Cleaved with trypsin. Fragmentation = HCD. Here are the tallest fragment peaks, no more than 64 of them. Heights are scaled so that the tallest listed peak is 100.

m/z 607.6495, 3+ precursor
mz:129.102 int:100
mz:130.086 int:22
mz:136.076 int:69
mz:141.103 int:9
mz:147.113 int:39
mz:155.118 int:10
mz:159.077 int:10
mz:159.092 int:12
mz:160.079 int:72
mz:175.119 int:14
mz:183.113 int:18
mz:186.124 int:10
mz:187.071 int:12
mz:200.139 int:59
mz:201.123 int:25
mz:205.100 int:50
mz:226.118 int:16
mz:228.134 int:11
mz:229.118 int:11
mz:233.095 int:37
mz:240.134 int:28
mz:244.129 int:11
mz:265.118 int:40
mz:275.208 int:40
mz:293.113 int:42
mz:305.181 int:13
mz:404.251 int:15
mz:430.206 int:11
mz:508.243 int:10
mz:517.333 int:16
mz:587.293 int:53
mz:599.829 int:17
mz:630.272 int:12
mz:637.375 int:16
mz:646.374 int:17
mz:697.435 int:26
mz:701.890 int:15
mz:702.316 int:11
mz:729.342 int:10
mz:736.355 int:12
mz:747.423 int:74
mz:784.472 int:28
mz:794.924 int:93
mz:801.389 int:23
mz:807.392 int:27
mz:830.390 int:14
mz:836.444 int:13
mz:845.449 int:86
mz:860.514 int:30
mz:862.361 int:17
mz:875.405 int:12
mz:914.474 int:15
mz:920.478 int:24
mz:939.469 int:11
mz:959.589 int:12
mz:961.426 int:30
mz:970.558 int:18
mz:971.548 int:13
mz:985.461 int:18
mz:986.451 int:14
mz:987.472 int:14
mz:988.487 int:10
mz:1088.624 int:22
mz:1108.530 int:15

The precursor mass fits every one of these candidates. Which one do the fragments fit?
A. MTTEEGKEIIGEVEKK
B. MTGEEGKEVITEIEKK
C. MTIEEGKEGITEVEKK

B: MTGEEGKEVITEIEKK. Matching b and y ions: 6 for A, 16 for B and 6 for C.

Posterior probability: 0.99
Peak annotations: y(1) +K at 147.113, y(2) +K at 275.208, y(3) +E at 404.251, y(4) +I at 517.333, y(5) +E at 646.374, y(6) +T at 747.423, y(7) +I at 860.514, y(8) +V at 959.589, y(9) +E at 1088.624, y(11)²⁺ +GK at 637.375, y(12)²⁺ +E at 701.890, y(14)²⁺ +GE at 794.924, y(15)²⁺ +T at 845.449, b(2) +MT at 233.095, b(8) at 862.361, b(9) +V at 961.426, y(1)-H2O at 129.102, y(1)-NH3 at 130.086, y(15)-H2O²⁺ at 836.444, a(2) at 205.100